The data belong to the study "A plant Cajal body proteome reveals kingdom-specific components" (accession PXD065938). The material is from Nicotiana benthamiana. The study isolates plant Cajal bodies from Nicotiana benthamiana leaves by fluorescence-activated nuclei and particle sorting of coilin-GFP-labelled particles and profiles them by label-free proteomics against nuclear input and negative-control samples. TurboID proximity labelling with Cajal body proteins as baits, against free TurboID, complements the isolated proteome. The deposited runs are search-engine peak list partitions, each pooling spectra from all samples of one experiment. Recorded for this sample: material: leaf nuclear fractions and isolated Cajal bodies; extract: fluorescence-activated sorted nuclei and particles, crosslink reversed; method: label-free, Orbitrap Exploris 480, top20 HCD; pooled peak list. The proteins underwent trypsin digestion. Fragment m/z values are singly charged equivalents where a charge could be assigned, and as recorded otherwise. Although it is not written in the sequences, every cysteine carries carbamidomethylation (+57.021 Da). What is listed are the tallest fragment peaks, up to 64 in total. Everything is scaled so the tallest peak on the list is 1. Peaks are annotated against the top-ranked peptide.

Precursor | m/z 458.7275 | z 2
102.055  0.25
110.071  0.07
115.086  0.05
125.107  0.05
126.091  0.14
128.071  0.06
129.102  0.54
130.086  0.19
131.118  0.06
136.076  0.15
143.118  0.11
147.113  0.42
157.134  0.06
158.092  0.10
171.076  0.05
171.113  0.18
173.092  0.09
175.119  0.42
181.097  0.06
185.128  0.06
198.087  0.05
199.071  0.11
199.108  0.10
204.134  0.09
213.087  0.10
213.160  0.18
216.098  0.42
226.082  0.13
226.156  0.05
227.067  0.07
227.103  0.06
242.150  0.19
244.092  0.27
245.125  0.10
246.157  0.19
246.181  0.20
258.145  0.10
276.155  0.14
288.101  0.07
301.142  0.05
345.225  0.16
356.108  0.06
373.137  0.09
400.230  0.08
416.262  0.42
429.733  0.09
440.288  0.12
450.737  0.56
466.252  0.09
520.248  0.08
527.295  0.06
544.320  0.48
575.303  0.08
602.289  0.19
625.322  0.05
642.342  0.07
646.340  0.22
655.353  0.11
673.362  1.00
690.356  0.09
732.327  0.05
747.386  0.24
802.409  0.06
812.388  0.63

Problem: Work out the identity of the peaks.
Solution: 175.119 is y_1 +R | 246.157 is y_2 +A | 345.225 is y_3 +V | 416.262 is y_4 +A | 544.320 is y_5 +Q | 673.362 is y_6 +E | 802.409 is y_7 +E | 244.092 is b_2 +NE | 373.137 is b_3 +E | 158.092 is y_1-NH3 | 527.295 is y_5-NH3 | 655.353 is y_6-H2O | 226.082 is b_2-H2O | 227.067 is b_2-NH3 | 356.108 is b_3-NH3 | 216.098 is a_2 | 242.150 is int(AVA) | 102.055 is E immonium

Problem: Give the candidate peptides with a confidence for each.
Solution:
* NEEQAVAR | 0.99

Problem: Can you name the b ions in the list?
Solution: b2 and b3.

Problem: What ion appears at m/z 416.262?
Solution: The m/z 416.262 peak is y_4, meaning the last 4 residues (AVAR), charge 1+.

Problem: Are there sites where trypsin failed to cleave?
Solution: No missed cleavages.

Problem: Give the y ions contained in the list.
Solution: y1, y2, y3, y4, y5, y6 and y7.